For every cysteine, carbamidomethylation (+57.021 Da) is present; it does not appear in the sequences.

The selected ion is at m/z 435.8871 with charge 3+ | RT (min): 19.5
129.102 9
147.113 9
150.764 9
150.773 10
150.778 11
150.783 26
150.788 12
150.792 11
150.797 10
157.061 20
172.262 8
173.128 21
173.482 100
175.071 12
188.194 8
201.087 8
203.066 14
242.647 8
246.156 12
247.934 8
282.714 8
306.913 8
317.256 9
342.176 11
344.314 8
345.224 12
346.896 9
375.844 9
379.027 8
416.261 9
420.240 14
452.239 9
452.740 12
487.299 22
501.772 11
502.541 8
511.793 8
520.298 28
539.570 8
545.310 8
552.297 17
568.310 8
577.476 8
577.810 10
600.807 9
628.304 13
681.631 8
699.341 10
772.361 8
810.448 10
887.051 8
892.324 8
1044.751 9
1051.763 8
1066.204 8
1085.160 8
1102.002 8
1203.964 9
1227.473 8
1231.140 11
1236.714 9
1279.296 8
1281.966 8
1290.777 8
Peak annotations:
147.11  y1 +K
452.24  y8 2+
501.77  y9 2+ +V
552.30  y10 2+ +T
203.07  b2 +SD
129.10  y1-H2O
420.24  y8-CH4SO 2+
520.30  y10-CH4SO 2+
600.81  y11-H2O 2+
175.07  a2
Proposed peptides:
1. SDTVTRPTPGM[Oxidation]K: 90%
Modifications: oxidation on M11; Elemental formula: C53H92N16O20S; Monoisotopic mass: 1304.6395 Da; Explained intensity: 17%; Neutral mass: 1304.639 Da

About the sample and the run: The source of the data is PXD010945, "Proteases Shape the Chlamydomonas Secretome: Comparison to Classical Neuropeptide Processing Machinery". Taxon: Chlamydomonas reinhardtii. Conditions of this sample: material: soluble secretome of mating gametes; extract: SDS-PAGE gel slice, tryptic digest. The protease here was trypsin. Note that the data were acquired on Orbitrap Fusion with HCD fragmentation.